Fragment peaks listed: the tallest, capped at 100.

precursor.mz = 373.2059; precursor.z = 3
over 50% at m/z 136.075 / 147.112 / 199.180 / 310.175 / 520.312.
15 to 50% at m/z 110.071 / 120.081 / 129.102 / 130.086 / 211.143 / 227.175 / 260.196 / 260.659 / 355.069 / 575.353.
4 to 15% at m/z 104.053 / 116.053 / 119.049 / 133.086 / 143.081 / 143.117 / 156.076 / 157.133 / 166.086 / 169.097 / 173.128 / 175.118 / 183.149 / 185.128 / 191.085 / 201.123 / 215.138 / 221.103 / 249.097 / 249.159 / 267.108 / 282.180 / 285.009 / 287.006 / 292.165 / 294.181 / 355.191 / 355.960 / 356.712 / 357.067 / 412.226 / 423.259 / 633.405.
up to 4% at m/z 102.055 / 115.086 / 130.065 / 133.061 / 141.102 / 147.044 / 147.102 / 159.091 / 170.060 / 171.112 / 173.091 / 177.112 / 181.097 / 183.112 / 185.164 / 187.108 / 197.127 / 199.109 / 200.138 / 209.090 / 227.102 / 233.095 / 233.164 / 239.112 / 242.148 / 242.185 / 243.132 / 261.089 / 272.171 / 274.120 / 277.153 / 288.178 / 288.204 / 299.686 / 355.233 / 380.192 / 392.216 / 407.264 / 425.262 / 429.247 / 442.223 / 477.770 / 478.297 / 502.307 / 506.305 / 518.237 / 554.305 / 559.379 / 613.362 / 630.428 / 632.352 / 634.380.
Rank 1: YIEHPALFK
P(correct): 0.99
PTMs: none | Calculated mass: 1116.5968 Da | Backbone bonds with an ion: 8 of 8 | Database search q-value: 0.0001 | Precursor neutral mass: 1116.596 Da
Peak identities:
immonium E	102.055
immonium H	110.071
immonium F	120.081
y(1)-H2O	129.102
y(1)-NH3	130.086
immonium Y	136.075
y(1)	147.112
a(2)	249.159
b(2)	277.153
int. PAL	282.180
y(5) 2+	288.178
y(2)	294.181
y(6) 2+	356.712
int. IEH	380.192
y(3)	407.264
y(7)-H2O 2+	412.226
int. PALF	429.247
y(8) 2+	477.770
y(4)	478.297
y(5)	575.353

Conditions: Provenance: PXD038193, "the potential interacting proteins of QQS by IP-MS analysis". Sample source (organism): Arabidopsis thaliana. Sample conditions: material: anthers; time: flower stage 12-15; genotype: QQS overexpression (35S:QQS-Flag); extract: anti-FLAG immunoprecipitation. Proteolysis: trypsin. Spectra were acquired by HCD fragmentation; the instrument was LTQ.